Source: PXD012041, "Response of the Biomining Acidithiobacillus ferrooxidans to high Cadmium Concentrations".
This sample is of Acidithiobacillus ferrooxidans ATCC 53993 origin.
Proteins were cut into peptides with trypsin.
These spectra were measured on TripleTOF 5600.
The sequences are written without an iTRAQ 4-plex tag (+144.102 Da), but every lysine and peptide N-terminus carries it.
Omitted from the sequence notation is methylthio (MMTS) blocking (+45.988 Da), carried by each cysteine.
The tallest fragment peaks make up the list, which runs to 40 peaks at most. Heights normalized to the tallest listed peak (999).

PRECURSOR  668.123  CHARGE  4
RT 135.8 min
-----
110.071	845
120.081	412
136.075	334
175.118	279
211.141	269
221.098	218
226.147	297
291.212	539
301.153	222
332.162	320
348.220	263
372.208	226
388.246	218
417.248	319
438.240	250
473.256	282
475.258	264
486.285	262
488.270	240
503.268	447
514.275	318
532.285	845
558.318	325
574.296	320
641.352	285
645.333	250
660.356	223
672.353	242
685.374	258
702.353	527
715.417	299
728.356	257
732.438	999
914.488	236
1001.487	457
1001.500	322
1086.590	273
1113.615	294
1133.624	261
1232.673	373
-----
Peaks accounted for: H immonium 110.071 | F immonium 120.081 | Y immonium 136.075 | y1 175.118 | int. PAY 332.162 | b4-H2O 514.275 | b4 532.285 | y6-NH3 715.417 | y6 732.438 | b8 1001.487 | y9 1133.624 | y10 1232.673
Top candidate: GTTQHFQGIPLIVTYHPAYLLR, 0.90
Mods: only the fixed ones; Chemical formula: C123[13C]3H193N32[15N]O31; Backbone bonds with an ion: 6 of 21; Protein: Type-4 uracil-DNA glycosylase (DN052_10720, A0A2W1K2T4); Species: Acidithiobacillus ferrooxidans; Measured neutral mass: 2668.463 Da